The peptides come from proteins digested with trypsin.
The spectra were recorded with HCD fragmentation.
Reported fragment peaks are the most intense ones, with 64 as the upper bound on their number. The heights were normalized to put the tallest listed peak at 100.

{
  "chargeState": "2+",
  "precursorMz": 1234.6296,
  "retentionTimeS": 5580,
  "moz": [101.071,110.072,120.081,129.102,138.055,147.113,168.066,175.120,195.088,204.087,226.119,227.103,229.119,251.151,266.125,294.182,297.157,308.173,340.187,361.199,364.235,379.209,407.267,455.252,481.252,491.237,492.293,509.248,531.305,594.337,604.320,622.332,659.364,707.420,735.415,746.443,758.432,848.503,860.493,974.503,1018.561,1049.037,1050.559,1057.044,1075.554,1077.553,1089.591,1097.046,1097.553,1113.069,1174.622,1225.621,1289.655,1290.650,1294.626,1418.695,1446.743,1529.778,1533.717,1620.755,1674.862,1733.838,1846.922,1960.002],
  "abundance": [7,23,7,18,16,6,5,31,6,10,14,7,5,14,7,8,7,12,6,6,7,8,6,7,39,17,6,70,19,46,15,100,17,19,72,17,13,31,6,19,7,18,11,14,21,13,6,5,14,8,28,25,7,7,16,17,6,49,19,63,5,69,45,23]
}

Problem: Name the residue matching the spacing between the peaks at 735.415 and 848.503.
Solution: The residue mass of leucine or isoleucine (L/I) is 113.084, which matches the gap of 113.088.

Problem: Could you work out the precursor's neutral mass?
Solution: Neutral mass: 2467.245 Da; formula: (m/z − 1.00728) × 2.

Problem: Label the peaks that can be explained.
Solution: y1 (175.120), y2 (361.199), y4 (531.305), y5 (659.364), y6 (758.432), y8 (974.503), y9 (1075.554), y10 (1174.622), y11 (1289.655), y12 (1418.695), y13 (1533.717), y14 (1620.755), y15 (1733.838), y16 (1846.922), y17 (1960.002), y18^2 (1049.037), y19^2 (1077.553), y20^2 (1113.069), b6 (509.248), b7 (622.332), b8 (735.415), b9 (848.503), b11 (1050.559), b13 (1294.626), b3-H2O (226.119), b4-H2O (297.157), b6-H2O (491.237), b7-H2O (604.320), a6 (481.252), a7 (594.337), a8 (707.420), parent-H2O^2 (1225.621), int(GH) (195.088), int(EV) (229.119), int(HL) (251.151), int(AGH) (266.125), int(GHL) (308.173), int(HLI) (364.235), int(AGHL) (379.209), imm. Q (101.071), imm. H (110.072), y11 M+1 (1290.650)

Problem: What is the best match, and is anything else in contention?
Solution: SGVAGHLILSDEDVTSEVQGLWR (99%)